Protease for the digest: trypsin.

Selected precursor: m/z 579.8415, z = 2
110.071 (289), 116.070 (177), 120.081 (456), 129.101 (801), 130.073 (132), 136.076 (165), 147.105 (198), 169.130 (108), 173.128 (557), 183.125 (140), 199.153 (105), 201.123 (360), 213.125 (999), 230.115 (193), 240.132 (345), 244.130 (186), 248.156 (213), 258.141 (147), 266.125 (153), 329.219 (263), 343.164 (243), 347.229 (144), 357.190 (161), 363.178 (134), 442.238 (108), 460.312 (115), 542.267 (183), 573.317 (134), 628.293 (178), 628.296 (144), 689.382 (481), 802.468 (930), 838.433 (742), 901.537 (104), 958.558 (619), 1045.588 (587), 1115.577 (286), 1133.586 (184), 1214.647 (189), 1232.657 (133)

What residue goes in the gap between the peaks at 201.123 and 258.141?
For a gap of 57.018, the match is glycine (G), with residue mass 57.021.

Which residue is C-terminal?
Lysine, K.

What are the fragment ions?
m/z 248.156: y2+
m/z 347.229: y3+
m/z 460.312: y4+
m/z 689.382: y6+
m/z 802.468: y7+
m/z 901.537: y8+
m/z 958.558: y9+
m/z 1045.588: y10+
m/z 201.123: b2+
m/z 258.141: b3+
m/z 129.101: y1-H2O+
m/z 329.219: y3-H2O+
m/z 240.132: b3-H2O+
m/z 173.128: a2+
m/z 244.130: internal SGV
m/z 343.164: internal IND

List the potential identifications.
LSGVINDIVTK
Estimated confidence: very strong, 99%

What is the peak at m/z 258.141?
You are looking at b3+ at m/z 258.141, which corresponds to the first 3 residues (LSG), charge 1+.

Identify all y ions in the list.
y2, y3, y4, y6, y7, y8, y9 and y10.

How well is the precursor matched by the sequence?
A theoretical m/z of 579.8401 puts the error at +2.5 ppm.

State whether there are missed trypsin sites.
No site was missed.